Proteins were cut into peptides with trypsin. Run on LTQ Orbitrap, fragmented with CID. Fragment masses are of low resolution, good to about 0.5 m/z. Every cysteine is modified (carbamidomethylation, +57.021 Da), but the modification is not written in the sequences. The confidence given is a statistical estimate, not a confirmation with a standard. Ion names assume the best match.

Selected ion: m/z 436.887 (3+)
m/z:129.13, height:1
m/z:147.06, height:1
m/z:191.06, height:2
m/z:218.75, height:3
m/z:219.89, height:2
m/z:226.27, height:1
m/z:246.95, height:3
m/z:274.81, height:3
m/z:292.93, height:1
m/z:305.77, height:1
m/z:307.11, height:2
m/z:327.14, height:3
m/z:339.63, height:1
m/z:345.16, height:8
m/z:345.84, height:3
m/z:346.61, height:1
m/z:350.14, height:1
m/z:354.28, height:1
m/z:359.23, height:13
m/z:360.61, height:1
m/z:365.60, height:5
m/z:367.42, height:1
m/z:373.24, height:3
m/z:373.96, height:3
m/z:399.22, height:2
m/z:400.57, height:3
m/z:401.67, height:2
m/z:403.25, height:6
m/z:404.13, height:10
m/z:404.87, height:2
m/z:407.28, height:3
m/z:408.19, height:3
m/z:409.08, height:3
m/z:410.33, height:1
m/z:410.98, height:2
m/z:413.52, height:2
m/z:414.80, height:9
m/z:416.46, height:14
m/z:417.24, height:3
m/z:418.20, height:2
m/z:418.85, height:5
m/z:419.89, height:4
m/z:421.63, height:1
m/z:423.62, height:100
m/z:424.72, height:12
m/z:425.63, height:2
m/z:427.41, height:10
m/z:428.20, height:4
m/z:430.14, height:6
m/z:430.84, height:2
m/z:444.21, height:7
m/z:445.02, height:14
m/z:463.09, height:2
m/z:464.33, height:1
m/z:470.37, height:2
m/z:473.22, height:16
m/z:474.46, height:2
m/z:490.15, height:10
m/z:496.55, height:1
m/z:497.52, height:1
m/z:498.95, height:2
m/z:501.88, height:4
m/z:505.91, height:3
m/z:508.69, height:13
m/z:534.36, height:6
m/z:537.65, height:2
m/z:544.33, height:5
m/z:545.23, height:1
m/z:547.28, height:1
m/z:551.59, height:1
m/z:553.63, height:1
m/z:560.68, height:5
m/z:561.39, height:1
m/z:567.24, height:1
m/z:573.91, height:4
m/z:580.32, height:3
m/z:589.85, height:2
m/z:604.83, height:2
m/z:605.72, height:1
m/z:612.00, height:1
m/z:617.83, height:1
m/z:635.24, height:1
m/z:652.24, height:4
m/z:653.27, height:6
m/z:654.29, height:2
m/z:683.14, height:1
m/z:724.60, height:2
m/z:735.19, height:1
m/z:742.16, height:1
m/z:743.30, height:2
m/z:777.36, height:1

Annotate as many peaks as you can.
y6++ = 359.23; y7++ +E = 423.62; y8++ +V = 473.22; y9++ +A = 508.69; y7-H2O++ = 414.80; b4-H2O = 445.02

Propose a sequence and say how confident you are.
EYAVEDKEGIR
Estimated confidence: very high

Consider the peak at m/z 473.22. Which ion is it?
That's y8++ at m/z 473.22, in other words the last 8 residues (VEDKEGIR), charge 2+.